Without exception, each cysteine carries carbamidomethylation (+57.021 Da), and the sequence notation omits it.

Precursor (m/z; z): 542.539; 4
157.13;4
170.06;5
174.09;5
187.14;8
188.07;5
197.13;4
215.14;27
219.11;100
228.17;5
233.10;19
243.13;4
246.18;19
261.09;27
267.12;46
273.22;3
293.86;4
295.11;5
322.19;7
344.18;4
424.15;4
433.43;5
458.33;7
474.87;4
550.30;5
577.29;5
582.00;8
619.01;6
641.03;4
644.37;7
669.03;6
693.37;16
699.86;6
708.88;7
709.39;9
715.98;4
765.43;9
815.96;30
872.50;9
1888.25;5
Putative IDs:
- YMELTIEKSDRDLDVLVK: 90%
Chemical formula: C95H159N23O32S
Calculated mass: 2166.1242 Da
Matched intensity: 37%
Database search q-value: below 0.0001
Protein: Phosphoribosylformylglycinamidine synthase subunit PurS (purS, P12049)
Organism: Bacillus subtilis
Peak labels:
157.13;4 ?
170.06;5 ?
174.09;5 ?
187.14;8 ?
188.07;5 ?
197.13;4 ?
215.14;27 ?
219.11;100 ?
228.17;5 y2-18
233.10;19 ?
243.13;4 ?
246.18;19 y2
261.09;27 ?
267.12;46 a2
273.22;3 ?
293.86;4 ?
295.11;5 b2
322.19;7 ?
344.18;4 int ELT
424.15;4 b3
433.43;5 ?
458.33;7 y4
474.87;4 ?
550.30;5 ?
577.29;5 ?
582.00;8 y15(3+)
619.01;6 ?
641.03;4 ?
644.37;7 y11(2+)
669.03;6 ?
693.37;16 ?
699.86;6 ?
708.88;7 y12(2+)
709.39;9 y12(2+) iso1
715.98;4 ?
765.43;9 y13(2+)
815.96;30 y14(2+)
872.50;9 y15(2+)
1888.25;5 ?

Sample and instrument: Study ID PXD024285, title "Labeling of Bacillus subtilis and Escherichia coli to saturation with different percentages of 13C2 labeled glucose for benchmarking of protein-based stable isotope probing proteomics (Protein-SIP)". The study covers Escherichia coli and Bacillus subtilis subsp. subtilis 6051-HGW. Recorded for this sample: strain: ATCC 6051; material: cells; medium: Bacillus minimal medium with glucose; treatment: glucose-2-13C labeling; dose: 0% 13C2 glucose (natural abundance). The proteins were cleaved with trypsin. Spectra from Q Exactive Plus, fragmentation method HCD.